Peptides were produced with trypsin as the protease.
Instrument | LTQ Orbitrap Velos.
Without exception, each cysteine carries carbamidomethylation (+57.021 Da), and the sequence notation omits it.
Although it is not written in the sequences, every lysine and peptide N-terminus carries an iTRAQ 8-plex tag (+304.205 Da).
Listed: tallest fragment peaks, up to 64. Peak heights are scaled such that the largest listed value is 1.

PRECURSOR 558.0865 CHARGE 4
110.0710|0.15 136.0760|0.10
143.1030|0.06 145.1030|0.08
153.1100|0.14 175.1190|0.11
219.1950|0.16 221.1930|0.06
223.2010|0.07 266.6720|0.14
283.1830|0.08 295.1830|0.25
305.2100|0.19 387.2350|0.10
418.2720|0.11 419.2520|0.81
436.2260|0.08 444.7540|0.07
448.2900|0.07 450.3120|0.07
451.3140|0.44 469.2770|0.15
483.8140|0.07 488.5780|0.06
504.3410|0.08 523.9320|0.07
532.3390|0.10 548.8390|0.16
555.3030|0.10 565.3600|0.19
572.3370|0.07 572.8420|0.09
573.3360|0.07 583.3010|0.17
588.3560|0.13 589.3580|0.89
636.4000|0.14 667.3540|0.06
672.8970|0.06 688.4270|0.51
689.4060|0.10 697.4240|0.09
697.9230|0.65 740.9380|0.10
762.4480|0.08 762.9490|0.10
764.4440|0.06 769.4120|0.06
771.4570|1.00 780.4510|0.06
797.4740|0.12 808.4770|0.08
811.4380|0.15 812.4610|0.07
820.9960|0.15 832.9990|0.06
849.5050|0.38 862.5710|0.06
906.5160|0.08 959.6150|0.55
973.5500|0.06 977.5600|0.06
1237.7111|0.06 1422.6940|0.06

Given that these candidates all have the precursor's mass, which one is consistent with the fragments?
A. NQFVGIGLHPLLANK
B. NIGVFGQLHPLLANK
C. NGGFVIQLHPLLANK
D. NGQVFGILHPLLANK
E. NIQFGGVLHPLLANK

Candidate B, NIGVFGQLHPLLANK. The b and y ion matches total 11 for A, 18 for B, 11 for C, 11 for D and 13 for E.

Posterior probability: 99%
Assigned peaks: 110.0710 imm H | 283.1830 y2++ | 305.2100 cleaved tag | 419.2520 b1 | 436.2260 internal-GQLH | 451.3140 y1 | 504.3410 a2 | 532.3390 b2 | 548.8390 y7++ | 565.3600 y2 | 572.3370 b3-NH3 | 589.3580 b3 | 636.4000 y3 | 688.4270 b4 | 689.4060 y10-NH3++ | 697.9230 y10++ | 740.9380 b11++ | 762.9490 y11-NH3++ | 771.4570 y11++ | 797.4740 b12++ | 820.9960 y12++ | 832.9990 b13++ | 849.5050 y13++ | 862.5710 y5 | 959.6150 y6